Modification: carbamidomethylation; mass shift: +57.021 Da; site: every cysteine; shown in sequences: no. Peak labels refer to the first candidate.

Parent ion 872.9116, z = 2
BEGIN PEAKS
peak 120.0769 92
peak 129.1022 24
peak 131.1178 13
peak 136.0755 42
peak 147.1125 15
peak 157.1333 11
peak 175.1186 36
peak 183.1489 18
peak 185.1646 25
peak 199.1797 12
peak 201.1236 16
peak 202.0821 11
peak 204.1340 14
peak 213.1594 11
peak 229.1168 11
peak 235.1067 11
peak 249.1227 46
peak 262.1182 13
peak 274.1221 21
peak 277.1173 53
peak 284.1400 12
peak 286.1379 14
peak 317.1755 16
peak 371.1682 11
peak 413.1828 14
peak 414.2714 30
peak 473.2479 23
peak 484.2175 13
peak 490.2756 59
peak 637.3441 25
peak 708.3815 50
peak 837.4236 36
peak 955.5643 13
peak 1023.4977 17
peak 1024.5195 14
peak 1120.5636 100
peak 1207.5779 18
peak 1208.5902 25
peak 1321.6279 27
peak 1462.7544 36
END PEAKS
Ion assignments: y1 at 175.1186, y4 at 490.2756, y5 at 637.3441, y6 at 708.3815, y7 at 837.4236, y8 at 1023.4977, y9 at 1120.5636, y10 at 1207.5779, y11 at 1321.6279, b2 at 277.1173, y4-NH3 at 473.2479, a2 at 249.1227, int(NS) at 202.0821, int(FN) at 262.1182, int(PW) at 284.1400, int(SPW) at 371.1682, int(PWE) at 413.1828, int(PWEA) at 484.2175, y10 isotope at 1208.5902
Call: FEFNSPWEAFPAFR
Match confidence: near certain, 99%
Modified residues: none; Theoretical neutral mass: 1743.8045 Da; Mass error: +2.4 ppm; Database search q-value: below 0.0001; Protein match: NADH dehydrogenase [ubiquinone] iron-sulfur protein 3, mitochondrial (A0A3Q0KJ51); Position in protein: 224-237; Precursor neutral mass: 1743.809 Da; Residues whose order the peaks leave open: F1-E2, P11-F13

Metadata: Taxonomy: Schistosoma mansoni. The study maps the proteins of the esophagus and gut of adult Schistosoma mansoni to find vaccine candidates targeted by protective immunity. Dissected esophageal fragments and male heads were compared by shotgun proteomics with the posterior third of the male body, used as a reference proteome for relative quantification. Recorded for this sample: material: male posterior third (back end); time: adult, 45 days after mouse infection; sex: male. Peptides were produced with trypsin as the protease.